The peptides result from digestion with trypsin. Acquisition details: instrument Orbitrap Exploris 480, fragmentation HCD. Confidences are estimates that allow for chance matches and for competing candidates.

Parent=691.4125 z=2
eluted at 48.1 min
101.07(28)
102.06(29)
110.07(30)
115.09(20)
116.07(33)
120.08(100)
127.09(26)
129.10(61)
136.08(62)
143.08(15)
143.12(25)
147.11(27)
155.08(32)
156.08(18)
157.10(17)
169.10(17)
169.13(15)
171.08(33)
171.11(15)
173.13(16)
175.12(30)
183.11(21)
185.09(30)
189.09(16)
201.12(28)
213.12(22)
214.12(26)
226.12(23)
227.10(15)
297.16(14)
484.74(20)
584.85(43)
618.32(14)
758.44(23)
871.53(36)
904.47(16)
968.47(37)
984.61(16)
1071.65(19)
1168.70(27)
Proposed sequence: VNPSILDQIAIAK
Chance of being right: 99%
Not ruled out: none in contention
Chemical formula: C62H108N16O19 | Calculated monoisotopic mass: 1380.7977 Da | Precursor error: +9.2 ppm | Order not shown by the fragments: V1-N2, D7-A12
Peak annotations: Q immonium (101.07), y1-H2O (129.10), y1 (147.11), y2-NH3 (201.12), b2 (214.12), y11++ (584.85), y7 (758.44), y8 (871.53), y9 (984.61), y10 (1071.65), y11 (1168.70)